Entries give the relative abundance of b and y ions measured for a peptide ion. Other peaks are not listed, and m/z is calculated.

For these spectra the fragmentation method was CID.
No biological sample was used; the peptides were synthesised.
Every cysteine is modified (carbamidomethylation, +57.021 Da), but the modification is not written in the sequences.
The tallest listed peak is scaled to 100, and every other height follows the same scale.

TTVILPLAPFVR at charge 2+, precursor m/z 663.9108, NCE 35
• 203.10: 1 (b_2)
• 274.19: 1 (y_2)
• 302.17: 3 (b_3)
• 400.24: 2 (y_7++)
• 415.26: 12 (b_4)
• 421.26: 1 (y_3)
• 456.79: 1 (y_8++)
• 513.33: 1 (y_9++)
• 518.31: 9 (y_4)
• 528.34: 28 (b_5)
• 562.86: 4 (y_10++)
• 589.35: 4 (y_5)
• 613.39: 1 (y_11++)
• 625.39: 1 (b_6)
• 702.43: 1 (y_6)
• 738.48: 2 (b_7)
• 799.48: 100 (y_7)
• 809.51: 5 (b_8)
• 906.57: 1 (b_9)
• 912.57: 17 (y_8)
• 1025.65: 7 (y_9)
• 1053.63: 1 (b_10)
• 1124.72: 1 (y_10)
• 1152.70: 1 (b_11)

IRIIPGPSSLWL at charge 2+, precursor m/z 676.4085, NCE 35
• 270.19: 1 (b_2)
• 318.18: 10 (y_2)
• 325.72: 1 (b_6++)
• 374.25: 1 (b_7++)
• 383.28: 3 (b_3)
• 417.76: 1 (b_8++)
• 431.27: 1 (y_3)
• 461.28: 1 (b_9++)
• 496.36: 96 (b_4)
• 517.82: 5 (b_10++)
• 518.30: 5 (y_4)
• 593.41: 2 (b_5)
• 605.33: 1 (y_5)
• 610.86: 100 (b_11++)
• 619.87: 1 (y_11++)
• 650.43: 2 (b_6)
• 702.38: 2 (y_6)
• 747.49: 1 (b_7)
• 759.40: 2 (y_7)
• 834.52: 2 (b_8)
• 856.46: 96 (y_8)
• 921.55: 4 (b_9)
• 969.54: 3 (y_9)
• 1034.64: 40 (b_10)
• 1082.62: 2 (y_10)
• 1220.71: 1 (b_11)
• 1238.73: 1 (y_11)

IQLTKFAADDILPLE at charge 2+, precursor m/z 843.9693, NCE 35
• 242.15: 1 (b_2)
• 261.14: 1 (y_2)
• 355.23: 1 (b_3)
• 358.20: 44 (y_3)
• 401.74: 1 (b_7++)
• 437.26: 1 (b_8++)
• 456.28: 1 (b_4)
• 471.28: 13 (y_4)
• 494.78: 1 (b_9++)
• 552.29: 1 (b_10++)
• 584.37: 2 (y_5)
• 584.38: 2 (b_5)
• 608.83: 1 (b_11++)
• 616.33: 1 (y_11++)
• 665.37: 1 (b_12++)
• 699.39: 4 (y_6)
• 713.90: 6 (b_13++)
• 723.40: 1 (y_13++)
• 731.45: 3 (b_6)
• 770.44: 5 (b_14++)
• 787.43: 1 (y_14++)
• 802.48: 10 (b_7)
• 814.42: 3 (y_7)
• 873.52: 7 (b_8)
• 885.46: 5 (y_8)
• 956.49: 3 (y_9)
• 988.55: 8 (b_9)
• 1103.56: 6 (y_10)
• 1103.57: 6 (b_10)
• 1216.66: 20 (b_11)
• 1231.66: 1 (y_11)
• 1329.74: 100 (b_12)
• 1332.70: 3 (y_12)
• 1426.79: 1 (b_13)
• 1445.79: 2 (y_13)
• 1539.88: 1 (b_14)